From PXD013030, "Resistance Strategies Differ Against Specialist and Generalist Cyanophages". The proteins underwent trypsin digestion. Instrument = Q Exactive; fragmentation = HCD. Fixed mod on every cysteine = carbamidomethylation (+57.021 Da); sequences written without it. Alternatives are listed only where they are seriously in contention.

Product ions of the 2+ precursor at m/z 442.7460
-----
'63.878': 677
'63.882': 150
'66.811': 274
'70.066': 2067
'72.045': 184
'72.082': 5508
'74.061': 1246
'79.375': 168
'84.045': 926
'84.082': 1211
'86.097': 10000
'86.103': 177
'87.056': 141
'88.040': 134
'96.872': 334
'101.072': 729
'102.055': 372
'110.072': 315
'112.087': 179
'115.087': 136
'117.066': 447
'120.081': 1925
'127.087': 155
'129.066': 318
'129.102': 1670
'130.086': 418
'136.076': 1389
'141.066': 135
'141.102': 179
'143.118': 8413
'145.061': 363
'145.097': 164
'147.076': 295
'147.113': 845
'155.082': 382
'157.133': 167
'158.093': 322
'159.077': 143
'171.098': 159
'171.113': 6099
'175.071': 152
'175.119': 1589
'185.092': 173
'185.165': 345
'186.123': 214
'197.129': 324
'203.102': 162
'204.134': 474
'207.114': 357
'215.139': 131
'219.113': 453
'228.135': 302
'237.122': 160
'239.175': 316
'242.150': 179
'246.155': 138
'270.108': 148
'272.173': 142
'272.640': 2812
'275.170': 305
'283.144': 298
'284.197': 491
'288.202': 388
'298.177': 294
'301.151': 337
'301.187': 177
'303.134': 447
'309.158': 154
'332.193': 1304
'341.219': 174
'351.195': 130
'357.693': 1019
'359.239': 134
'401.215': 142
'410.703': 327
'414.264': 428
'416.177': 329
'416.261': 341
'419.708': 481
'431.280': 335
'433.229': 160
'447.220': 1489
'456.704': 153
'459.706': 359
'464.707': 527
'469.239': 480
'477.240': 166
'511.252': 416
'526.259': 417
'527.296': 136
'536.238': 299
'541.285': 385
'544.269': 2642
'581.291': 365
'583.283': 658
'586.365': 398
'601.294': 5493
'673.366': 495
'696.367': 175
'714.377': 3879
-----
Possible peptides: {"AVIGPN[Deamidated]GAGK": "99%"}
PTMs: deamidation on N6
Molecular formula: C38H65N11O13
Theoretical neutral mass: 883.4763 Da
Precursor neutral mass: 883.477 Da
Stretches of unproven order: A1-V2
Labelled peaks:
Imm-L/I: 86.097
a2: 143.118
b2: 171.113
Imm-V: 72.082
y7: 601.294
y8: 714.377
y6^2: 272.640
y6: 544.269
Imm-P: 70.066
y1-H2O: 129.102
y5: 447.220
y4: 332.193
Imm-K-NH3: 84.082
y8^2: 357.693
y1: 147.113
internal GA-CO: 101.072
b3: 284.197
y2: 204.134
y1-NH3: 130.086
internal GP: 155.082
y7^2: 301.151
internal GA: 129.066
y3: 275.170
y2-H2O: 186.123
b4: 341.219
internal GP-CO: 127.087
internal GPN[Deamidated]: 270.108